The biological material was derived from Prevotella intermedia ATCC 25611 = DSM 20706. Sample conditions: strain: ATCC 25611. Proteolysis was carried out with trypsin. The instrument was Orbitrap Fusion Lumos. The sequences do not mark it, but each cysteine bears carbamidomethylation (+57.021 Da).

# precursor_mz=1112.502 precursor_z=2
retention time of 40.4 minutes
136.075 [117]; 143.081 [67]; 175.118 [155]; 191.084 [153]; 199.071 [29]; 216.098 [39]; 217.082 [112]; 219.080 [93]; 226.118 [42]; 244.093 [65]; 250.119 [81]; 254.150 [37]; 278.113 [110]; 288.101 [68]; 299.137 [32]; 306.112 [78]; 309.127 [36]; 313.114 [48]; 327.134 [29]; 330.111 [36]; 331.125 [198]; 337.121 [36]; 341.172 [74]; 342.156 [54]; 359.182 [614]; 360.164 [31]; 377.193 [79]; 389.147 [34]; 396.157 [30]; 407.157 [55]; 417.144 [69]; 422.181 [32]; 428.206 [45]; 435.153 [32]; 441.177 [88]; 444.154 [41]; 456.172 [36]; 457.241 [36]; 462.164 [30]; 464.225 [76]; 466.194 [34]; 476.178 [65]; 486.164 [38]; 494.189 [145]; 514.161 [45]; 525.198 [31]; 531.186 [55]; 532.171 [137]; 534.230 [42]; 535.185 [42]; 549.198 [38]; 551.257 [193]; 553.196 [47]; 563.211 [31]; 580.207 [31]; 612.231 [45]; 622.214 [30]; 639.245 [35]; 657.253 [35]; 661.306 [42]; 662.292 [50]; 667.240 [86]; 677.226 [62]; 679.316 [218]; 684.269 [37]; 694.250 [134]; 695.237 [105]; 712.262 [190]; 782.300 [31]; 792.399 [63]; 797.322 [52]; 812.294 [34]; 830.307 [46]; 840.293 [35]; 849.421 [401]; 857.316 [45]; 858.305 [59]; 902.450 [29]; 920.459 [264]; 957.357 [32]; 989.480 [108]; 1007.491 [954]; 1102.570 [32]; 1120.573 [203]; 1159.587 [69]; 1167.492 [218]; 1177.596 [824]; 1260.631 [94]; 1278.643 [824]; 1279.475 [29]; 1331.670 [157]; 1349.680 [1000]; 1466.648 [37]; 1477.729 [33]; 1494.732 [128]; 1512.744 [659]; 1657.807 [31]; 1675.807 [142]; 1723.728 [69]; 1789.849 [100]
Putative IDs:
1) SMSENYYATGLSAGIQSSW[Oxidation]R	45%
2) SMSENYYATGISAGIQSSW[Oxidation]R	45%
Precursor neutral mass: 2222.989 Da
Peak identities (top candidate):
136.075 Imm-Y
175.118 y1
191.084 a2
199.071 internal SE-H2O
216.098 internal QS
217.082 internal SE
219.080 b2
244.093 internal EN
278.113 a3
288.101 b3-H2O
299.137 internal YY-CO
306.112 b3
313.114 internal SEN-H2O
327.134 internal YY
331.125 internal SEN
359.182 y2-H2O
360.164 y2-NH3
377.193 y2
407.157 a4
417.144 b4-H2O
435.153 b4
441.177 internal NYY
462.164 internal MSEN
464.225 y3
494.189 internal SENY
531.186 b5-H2O
532.171 b5-NH3
534.230 y4-NH3
549.198 b5
551.257 y4
661.306 y5-H2O
662.292 y5-NH3
679.316 y5
684.269 a6
694.250 b6-H2O
695.237 b6-NH3
712.262 b6
792.399 y6
849.421 y7
857.316 b7-H2O
858.305 b7-NH3
902.450 y8-H2O
920.459 y8
989.480 y9-H2O
1007.491 y9
1102.570 y10-H2O
1120.573 y10
1159.587 y11-H2O
1177.596 y11
1260.631 y12-H2O
1278.643 y12
1331.670 y13-H2O
1349.680 y13
1494.732 y14-H2O
1512.744 y14
1657.807 y15-H2O
1675.807 y15
1789.849 y16